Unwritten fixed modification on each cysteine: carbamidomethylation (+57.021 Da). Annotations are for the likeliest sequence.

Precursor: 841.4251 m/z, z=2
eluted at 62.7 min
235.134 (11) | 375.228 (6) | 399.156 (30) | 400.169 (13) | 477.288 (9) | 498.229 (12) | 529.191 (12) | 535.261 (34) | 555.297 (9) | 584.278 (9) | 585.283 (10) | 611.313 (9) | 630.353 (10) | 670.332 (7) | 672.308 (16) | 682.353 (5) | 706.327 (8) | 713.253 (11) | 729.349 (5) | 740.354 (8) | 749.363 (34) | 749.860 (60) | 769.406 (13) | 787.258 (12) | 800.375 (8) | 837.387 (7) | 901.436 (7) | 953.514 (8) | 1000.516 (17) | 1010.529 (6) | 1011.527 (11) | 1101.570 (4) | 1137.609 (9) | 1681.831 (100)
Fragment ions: 1681.831 precursor; 749.860 y13^2 isotope; 749.363 y13^2; 535.261 y4; 1000.516 y9; 953.514 b9; 740.354 y13-H2O^2; 800.375 y7; 901.436 y8; 375.228 y3; 1010.529 b10; 682.353 b6; 729.349 y6
Leading candidate: IAPDWVVTAGHCISR [99%]
Mods: only the fixed ones
Theoretical neutral mass: 1680.8406 Da
Explained intensity: 57%
Cleavages seen: 8 of 14
Protein match: Chymotrypsin-like elastase family member 3A (CELA3A, P09093)
Taxon: Homo sapiens
Residues the ladder does not order: I1-A2, P3-V6, I13-R15

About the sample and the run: Digestion: trypsin.